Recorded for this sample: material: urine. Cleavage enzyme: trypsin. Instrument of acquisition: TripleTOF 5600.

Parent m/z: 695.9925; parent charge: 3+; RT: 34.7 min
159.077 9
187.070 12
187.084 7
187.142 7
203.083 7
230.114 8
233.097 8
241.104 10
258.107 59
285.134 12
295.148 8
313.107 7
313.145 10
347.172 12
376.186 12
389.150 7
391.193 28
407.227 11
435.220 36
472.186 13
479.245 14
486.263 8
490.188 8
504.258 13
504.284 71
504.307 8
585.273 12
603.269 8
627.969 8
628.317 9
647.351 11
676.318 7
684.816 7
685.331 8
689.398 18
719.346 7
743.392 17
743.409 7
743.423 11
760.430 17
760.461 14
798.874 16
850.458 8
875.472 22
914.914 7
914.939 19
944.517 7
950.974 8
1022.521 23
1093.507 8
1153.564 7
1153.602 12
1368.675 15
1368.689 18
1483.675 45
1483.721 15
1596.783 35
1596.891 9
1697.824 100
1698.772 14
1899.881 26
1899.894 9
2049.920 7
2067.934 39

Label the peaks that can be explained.
1697.824 y16; 504.284 y4; 258.107 b3; 1483.675 y14; 1596.783 y15; 1022.521 y9; 875.472 y8; 914.939 y17 2+; 689.398 y6; 760.430 y7; 1368.675 y13; 472.186 b5-H2O; 187.070 b2; 585.273 b6-H2O; 407.227 y3; 1899.894 y18; 159.077 a2; 233.097 int. MT; 603.269 b6; 230.114 a3; 490.188 b5; 743.409 y7-NH3; 389.150 b4; 676.318 y13-NH3 2+; 203.083 int. AM; 1153.564 y10

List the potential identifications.
ADAMTLDGGTMFDAGKPPYK 99%